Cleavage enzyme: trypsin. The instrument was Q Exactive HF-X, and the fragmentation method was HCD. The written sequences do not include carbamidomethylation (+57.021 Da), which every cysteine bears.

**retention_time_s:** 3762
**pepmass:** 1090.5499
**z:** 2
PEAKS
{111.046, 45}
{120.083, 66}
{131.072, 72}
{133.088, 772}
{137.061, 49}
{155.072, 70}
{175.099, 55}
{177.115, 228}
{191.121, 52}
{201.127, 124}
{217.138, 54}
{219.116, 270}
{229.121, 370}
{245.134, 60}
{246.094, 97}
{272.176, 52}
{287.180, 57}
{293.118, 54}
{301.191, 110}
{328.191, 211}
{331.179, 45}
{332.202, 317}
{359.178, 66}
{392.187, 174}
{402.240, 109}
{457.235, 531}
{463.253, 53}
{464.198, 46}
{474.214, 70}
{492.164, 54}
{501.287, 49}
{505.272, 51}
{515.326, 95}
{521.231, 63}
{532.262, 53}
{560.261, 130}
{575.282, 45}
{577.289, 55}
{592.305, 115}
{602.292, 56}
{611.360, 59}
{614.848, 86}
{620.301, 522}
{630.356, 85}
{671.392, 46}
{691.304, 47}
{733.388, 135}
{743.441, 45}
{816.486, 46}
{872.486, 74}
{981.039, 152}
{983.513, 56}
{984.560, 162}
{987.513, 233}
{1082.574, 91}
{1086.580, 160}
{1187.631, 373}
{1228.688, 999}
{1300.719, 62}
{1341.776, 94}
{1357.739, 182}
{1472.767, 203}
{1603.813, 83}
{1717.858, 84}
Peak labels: 301.191 [y3]; 402.240 [y4]; 515.326 [y5]; 630.356 [y6]; 743.441 [y7]; 872.486 [y8]; 987.513 [y9]; 1086.580 [y10]; 1187.631 [y11]; 1300.719 [y12]; 1357.739 [y13]; 1472.767 [y14]; 1603.813 [y15]; 1717.858 [y16]; 219.116 [b2]; 332.202 [b3]; 577.289 [b5]; 560.261 [b5-NH3]; 691.304 [b6-NH3]; 191.121 [a2]; 359.178 [int. IMN]; 457.235 [int. VDEI]; 492.164 [int. MNMD]; 120.083 [immonium F]
Ranking: {"FAIMNMDGLTVDEIDLTGPK": 0.99}
Modifications: none
Chemical formula: C95H154N22O32S2
Calculated mass: 2179.0541 Da
Precursor mass error: +14.3 ppm
Intensity explained: 38%
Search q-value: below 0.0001
Protein match: Valine--tRNA ligase (valS, A0AAW8RCY7)
Protein positions: 584-603